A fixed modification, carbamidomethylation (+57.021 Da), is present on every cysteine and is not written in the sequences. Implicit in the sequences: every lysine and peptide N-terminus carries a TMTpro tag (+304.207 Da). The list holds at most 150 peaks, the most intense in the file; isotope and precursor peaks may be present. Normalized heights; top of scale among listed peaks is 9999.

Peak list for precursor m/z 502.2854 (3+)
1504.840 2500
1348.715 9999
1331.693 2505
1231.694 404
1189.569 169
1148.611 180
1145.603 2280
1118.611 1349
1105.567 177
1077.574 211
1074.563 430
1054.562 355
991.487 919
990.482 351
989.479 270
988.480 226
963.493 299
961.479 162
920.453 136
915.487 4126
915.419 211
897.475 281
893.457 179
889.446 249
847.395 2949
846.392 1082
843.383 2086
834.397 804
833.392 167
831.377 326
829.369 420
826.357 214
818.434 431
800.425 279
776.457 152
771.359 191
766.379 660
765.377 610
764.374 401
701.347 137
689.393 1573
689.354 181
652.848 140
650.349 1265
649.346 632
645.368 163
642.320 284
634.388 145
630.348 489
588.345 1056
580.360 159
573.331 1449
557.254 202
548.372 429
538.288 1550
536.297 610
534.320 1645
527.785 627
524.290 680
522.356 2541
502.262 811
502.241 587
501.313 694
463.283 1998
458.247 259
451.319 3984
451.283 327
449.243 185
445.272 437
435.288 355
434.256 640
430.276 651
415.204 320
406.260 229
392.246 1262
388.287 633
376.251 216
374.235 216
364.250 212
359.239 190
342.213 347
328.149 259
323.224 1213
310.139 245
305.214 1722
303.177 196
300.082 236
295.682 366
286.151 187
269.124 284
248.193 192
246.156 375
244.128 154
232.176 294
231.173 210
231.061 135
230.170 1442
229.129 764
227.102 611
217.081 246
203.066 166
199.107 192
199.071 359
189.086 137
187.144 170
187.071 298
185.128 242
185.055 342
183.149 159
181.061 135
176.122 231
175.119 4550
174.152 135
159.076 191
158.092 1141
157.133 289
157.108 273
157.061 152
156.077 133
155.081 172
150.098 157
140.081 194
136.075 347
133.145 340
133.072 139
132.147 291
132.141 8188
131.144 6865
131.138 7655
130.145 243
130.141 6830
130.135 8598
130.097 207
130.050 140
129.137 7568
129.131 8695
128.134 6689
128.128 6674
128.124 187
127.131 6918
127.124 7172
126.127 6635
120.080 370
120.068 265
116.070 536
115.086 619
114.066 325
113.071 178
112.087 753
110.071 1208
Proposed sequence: ERPETSAALAR (confident, 99%)
PTMs: only the fixed ones; Elemental formula: C57[13C]7H110N18[15N]2O21; Monoisotopic mass: 1503.8330 Da; Error: +0.9 ppm; Matched intensity: 65%; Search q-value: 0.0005; Neutral mass: 1503.834 Da; Order not shown by the fragments: S6-A7
What each peak is: 112.087 imm. R-NH3, 126.127 tag reporter, 127.124 tag reporter, 127.131 tag reporter, 128.124 tag reporter, 128.128 tag reporter, 128.134 tag reporter, 129.131 tag reporter, 129.137 tag reporter, 130.135 tag reporter, 130.141 tag reporter, 130.145 tag reporter, 131.138 tag reporter, 131.144 tag reporter, 132.141 tag reporter, 132.147 tag reporter, 133.145 tag reporter, 157.108 y1-H2O, 158.092 y1-NH3, 175.119 y1, 176.122 y1 iso1, 229.129 y2-NH3, 246.156 y2, 295.682 b2^2, 305.214 whole tag, 310.139 int PET-H2O, 328.149 int PET, 342.213 y3-NH3, 359.239 y3, 406.260 a1, 430.276 y4, 434.256 b1, 449.243 y9-H2O^2, 458.247 y9^2, 527.785 y10-NH3^2, 536.297 y10^2, 538.288 b7^2, 557.254 int PETSAA, 573.331 b2-NH3, 588.345 y6, 630.348 b9^2, 689.393 y7, 800.425 y8-H2O, 818.434 y8, 897.475 y9-H2O, 915.487 y9, 1054.562 y10-NH3, 1504.840 prec

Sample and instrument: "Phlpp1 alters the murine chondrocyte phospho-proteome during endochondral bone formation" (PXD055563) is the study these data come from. Organism(s): Mus musculus. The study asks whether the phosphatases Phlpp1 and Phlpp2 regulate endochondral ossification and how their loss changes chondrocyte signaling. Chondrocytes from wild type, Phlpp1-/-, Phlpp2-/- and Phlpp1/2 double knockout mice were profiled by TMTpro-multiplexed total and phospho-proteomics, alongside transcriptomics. Experimental condition: material: chondrocytes; extract: total protein (unenriched); fraction: 03. Protease for the digest: trypsin. Acquisition was done on Orbitrap Fusion Lumos.